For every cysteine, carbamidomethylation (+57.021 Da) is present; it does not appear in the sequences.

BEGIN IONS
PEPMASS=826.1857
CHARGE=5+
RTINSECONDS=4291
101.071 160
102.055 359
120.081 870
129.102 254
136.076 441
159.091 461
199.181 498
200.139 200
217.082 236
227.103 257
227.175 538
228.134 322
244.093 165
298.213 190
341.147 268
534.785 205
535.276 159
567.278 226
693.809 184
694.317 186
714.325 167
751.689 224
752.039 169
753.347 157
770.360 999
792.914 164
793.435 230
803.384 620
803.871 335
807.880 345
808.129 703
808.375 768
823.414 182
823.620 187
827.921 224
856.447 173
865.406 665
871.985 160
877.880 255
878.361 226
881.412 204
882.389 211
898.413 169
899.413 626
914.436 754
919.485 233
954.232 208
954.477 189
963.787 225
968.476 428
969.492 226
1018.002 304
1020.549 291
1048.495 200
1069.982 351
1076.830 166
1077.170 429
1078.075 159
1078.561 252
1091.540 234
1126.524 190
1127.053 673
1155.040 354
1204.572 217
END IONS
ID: QVINEGEEPENFFWVGIGAQ(+0.98)KPYDDDAEYMKHTRL
P(correct): 0.90
Molecular formula: C185H268N46O60S
Mass error: -3.2 ppm
Share of listed intensity explained: 45%
Cleavages seen: 9 of 34
Residues whose order the peaks leave open: Q1-V2, I3-E7, P9-F12, G18-L35
Matched peaks: {"101.071": "a1", "102.055": "imm E", "120.081": "imm F", "136.076": "imm Y", "159.091": "imm W", "200.139": "a2", "227.103": "int(EP)", "228.134": "b2", "244.093": "int(NE)", "567.278": "b5-NH3", "753.347": "b7-NH3", "770.360": "b7", "803.384": "y21(3+)", "865.406": "y22(3+)", "882.389": "b8-NH3", "899.413": "b8", "914.436": "y23(3+)", "1069.982": "y18(2+)", "1076.830": "y27(3+)", "1077.170": "y27(3+)+i", "1126.524": "y19(2+)", "1155.040": "y20(2+)", "1204.572": "y21(2+)"}

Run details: The analysed material came from Homo sapiens. Recorded for this sample: extract: K-GG peptide immunoprecipitation; dose: 10 mg protein input. Peptide fragmentation: HCD.